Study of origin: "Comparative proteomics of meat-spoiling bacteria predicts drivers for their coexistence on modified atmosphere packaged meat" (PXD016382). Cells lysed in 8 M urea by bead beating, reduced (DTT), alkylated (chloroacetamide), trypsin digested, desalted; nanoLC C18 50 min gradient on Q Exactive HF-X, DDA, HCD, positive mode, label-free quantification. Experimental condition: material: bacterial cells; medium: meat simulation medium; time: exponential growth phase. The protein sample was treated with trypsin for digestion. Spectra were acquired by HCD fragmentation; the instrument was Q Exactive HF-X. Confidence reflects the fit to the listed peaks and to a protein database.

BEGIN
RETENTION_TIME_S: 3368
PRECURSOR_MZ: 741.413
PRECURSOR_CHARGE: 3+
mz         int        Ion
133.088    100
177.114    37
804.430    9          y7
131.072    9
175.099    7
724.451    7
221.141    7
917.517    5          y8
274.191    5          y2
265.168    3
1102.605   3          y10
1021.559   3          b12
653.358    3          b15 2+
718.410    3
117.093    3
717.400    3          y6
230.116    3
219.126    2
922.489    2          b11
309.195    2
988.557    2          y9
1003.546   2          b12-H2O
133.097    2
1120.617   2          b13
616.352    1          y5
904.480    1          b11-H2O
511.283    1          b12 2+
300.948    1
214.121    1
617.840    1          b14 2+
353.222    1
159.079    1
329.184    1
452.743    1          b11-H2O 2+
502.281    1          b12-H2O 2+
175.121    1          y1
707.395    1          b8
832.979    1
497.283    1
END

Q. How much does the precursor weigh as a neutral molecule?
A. Multiplying (m/z − 1.00728) by 3 gives a neutral mass of 2221.217 Da.

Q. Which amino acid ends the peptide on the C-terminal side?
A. R, arginine.

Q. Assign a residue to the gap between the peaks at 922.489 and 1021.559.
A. With a residue mass of 99.068, valine (V) matches the gap of 99.070.

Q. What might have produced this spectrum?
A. VSGGLHGVGASVVNALSTNLDVR
Probability: 99%

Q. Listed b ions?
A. b8, b11, b12, b13, b14 and b15.

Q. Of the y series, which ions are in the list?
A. y1, y2, y5, y6, y7, y8, y9 and y10.